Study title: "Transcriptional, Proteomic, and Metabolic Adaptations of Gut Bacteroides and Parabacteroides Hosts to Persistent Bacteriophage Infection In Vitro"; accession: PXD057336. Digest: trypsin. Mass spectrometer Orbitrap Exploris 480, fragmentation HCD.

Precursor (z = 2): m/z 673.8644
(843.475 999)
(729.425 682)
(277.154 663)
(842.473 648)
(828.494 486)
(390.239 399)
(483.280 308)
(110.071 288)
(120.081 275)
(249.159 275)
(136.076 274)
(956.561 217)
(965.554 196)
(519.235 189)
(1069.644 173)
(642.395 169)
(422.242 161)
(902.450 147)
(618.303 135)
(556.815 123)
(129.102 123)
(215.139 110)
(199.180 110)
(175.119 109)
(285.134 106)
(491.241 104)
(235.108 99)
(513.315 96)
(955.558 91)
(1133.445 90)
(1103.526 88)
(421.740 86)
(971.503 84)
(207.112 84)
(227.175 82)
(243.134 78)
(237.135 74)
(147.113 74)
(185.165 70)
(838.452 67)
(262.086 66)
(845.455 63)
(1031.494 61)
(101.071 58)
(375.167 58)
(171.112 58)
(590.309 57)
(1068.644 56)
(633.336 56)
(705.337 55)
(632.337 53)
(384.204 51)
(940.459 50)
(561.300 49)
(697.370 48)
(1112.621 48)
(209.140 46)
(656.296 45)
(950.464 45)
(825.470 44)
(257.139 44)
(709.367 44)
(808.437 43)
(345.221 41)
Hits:
1. AYFHVSPSIGIR 0.99
PTMs: none; Elemental formula: C63H95N17O16; Neutral mass: 1345.714 Da
Explained peaks: {"110.07": "H immonium", "120.08": "F immonium", "136.08": "Y immonium", "175.12": "y1+", "207.11": "a2+", "235.11": "b2+", "345.22": "y3+", "384.20": "FHV internal", "483.28": "y9++", "491.24": "a4+", "519.24": "b4+", "556.82": "y10++", "590.31": "a5+", "618.30": "b5+", "642.40": "y6+", "705.34": "b6+", "729.43": "y7+", "828.49": "y8+", "965.55": "y9+", "1112.62": "y10+"}
Apparently also in the isolation window: YLIIPLAGGKGDK, 2+, precursor 672.90. Ions: y1+ 147.11, b2+ 277.15, b3+ 390.24, y6+ 561.30, y7+ 632.34, y9+ 842.47, y10+ 955.56, y11+ 1068.64